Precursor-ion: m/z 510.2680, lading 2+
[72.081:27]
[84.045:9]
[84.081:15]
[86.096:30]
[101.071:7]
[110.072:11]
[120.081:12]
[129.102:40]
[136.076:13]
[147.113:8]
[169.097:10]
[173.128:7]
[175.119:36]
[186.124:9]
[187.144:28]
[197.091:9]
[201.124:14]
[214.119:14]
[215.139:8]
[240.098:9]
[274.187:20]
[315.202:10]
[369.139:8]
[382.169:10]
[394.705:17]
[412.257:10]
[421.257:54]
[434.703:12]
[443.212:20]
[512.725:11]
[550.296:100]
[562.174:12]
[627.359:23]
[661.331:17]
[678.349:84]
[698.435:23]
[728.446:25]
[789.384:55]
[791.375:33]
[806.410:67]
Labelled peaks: y(1)+ = 175.12, y(2)+ = 274.19, y(3)+ = 421.26, y(4)+ = 550.30, y(5)+ = 678.35, y(6)+ = 806.41, b(2)+ = 214.12, y(5)-NH3+ = 661.33, y(6)-NH3+ = 789.38, y(6)-H2O++ = 394.71, b(2)-NH3+ = 197.09, a(2)+ = 186.12, Imm-V = 72.08, Imm-E-H2O = 84.05, Imm-Q = 101.07, Imm-F = 120.08
Proposed peptide: VNQQEFVR
Posterior probability: 99%
Precursor mass error: +1.8 ppm; Explained intensity: 58%; Backbone bonds with an ion: 6 of 7; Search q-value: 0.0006; Source protein: Small ribosomal subunit protein eS19 (Rps19, Q9CZX8); Location: 9-16; Taxon: Mus musculus; Neutral mass: 1018.521 Da; Specificity: one end was not made by the enzyme; Order not fixed by the main ion series: V1-N2

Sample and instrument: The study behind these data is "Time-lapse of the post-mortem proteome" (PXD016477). This one is from Mus musculus. Proteins were cut into peptides with trypsin. Measured on Q Exactive.